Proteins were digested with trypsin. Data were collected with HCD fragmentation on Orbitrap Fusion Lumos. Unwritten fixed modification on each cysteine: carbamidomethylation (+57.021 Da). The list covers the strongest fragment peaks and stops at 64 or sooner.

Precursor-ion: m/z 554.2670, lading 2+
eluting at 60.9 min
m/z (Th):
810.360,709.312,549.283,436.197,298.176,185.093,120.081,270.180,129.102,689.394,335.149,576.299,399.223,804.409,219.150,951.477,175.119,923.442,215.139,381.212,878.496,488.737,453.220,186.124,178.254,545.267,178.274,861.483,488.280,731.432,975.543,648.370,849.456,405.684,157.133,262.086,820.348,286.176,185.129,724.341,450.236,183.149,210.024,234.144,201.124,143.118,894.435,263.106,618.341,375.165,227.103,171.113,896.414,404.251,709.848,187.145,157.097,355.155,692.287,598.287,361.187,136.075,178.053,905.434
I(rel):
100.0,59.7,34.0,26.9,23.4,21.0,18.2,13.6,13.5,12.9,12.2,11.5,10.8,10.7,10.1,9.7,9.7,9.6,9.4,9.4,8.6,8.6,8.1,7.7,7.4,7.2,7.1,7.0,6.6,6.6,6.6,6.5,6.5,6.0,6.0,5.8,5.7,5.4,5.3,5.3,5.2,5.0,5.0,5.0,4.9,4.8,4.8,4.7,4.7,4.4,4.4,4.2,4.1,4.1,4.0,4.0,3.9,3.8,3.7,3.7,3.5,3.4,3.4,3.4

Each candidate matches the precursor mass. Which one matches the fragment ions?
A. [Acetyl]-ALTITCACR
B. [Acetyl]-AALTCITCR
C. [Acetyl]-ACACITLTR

Pick B, [Acetyl]-AALTCITCR.

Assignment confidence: 0.99
Peak labels: 810.360 is y6; 709.312 is y5; 549.283 is y4; 436.197 is y3; 298.176 is b3; 185.093 is b2; 270.180 is a3; 335.149 is y2; 399.223 is b4; 175.119 is y1; 923.442 is y7; 215.139 is int LT; 381.212 is b4-18; 488.737 is y8-18^2; 453.220 is y7-18^2; 545.267 is precursor-18^2; 405.684 is y6^2; 157.133 is int AL-28; 262.086 is int TC; 286.176 is int ALT; 185.129 is int AL; 187.145 is int LT-28; 157.097 is a2; 355.155 is y5^2; 692.287 is y5-17; 905.434 is y7-18